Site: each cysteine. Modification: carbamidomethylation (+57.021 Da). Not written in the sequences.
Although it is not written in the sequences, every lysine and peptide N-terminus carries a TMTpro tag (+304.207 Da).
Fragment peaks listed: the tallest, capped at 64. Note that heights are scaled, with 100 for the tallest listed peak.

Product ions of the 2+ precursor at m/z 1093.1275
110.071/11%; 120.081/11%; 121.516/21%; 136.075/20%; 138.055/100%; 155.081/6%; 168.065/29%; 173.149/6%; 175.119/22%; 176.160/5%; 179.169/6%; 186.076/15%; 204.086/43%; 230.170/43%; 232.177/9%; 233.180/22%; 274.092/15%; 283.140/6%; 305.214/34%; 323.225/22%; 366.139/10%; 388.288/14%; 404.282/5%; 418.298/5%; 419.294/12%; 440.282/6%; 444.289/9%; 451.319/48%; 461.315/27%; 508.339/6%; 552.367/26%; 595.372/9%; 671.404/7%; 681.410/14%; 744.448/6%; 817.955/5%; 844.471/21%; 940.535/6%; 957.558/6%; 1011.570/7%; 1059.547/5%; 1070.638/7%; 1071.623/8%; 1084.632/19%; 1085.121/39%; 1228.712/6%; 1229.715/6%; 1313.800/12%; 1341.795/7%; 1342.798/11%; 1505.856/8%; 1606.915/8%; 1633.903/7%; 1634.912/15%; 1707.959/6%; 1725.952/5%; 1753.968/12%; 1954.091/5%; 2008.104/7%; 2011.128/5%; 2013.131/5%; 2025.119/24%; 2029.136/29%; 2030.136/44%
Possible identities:
- RPWNVASLIYETK (99%)
Modified residues: only the fixed ones
Precursor mass error: -6.8 ppm
Share of listed intensity explained: 29%
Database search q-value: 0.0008
Protein match: Complement component C9 (C9, P02748)
Taxon: Homo sapiens
Observed mass: 2184.240 Da
Assigned peaks: imm(Y) = 136.075 | intact tag = 305.214 | y1 = 451.319 | b1 = 461.315 | y2 = 552.367 | b9^2 = 671.404 | y3 = 681.410 | b3 = 744.448 | y4 = 844.471 | b5-NH3 = 940.535 | b5 = 957.558 | b6-NH3 = 1011.570 | y6 = 1070.638 | b8 = 1228.712 | b8 iso1 = 1229.715 | a9 = 1313.800 | b9 = 1341.795 | b9 iso1 = 1342.798 | b11 = 1633.903 | b11 iso1 = 1634.912

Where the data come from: The sample was sourced from Homo sapiens. The digesting enzyme was trypsin. The instrument in this experiment was Orbitrap Exploris 480; ions were fragmented by HCD.